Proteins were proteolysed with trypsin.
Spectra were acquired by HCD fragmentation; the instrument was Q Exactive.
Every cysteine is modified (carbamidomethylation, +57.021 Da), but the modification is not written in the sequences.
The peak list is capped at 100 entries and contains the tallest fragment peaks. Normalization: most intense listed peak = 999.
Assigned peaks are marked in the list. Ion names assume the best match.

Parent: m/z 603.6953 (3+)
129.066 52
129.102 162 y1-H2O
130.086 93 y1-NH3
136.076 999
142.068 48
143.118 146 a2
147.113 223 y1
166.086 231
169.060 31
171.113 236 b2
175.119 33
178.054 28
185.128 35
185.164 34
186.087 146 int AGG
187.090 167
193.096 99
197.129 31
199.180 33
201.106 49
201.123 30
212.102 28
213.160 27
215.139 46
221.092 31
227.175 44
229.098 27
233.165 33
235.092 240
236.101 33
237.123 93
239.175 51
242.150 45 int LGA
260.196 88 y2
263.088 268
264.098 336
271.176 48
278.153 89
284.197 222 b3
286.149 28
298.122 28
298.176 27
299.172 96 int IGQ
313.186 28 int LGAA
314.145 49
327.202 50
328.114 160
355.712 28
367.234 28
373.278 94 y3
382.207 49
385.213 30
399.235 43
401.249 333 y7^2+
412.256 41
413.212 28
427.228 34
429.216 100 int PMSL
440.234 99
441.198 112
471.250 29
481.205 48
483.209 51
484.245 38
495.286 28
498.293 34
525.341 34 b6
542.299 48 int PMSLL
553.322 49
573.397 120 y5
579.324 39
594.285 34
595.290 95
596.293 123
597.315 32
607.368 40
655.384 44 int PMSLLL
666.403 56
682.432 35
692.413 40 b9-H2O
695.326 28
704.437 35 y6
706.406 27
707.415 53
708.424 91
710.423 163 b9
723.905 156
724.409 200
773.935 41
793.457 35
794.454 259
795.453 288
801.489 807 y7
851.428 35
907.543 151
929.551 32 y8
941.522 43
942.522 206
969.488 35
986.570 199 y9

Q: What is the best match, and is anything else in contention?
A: VAILGAAGGIGQPMSLLLK
Posterior probability: 0.99

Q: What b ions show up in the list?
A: b2, b3, b6 and b9.

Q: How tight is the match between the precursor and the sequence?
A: The calculated m/z comes out at 603.6937, for an error of +2.6 ppm.

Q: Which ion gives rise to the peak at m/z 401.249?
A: That's y7^2+ at m/z 401.249, in other words the last 7 residues (PMSLLLK), charge 2+.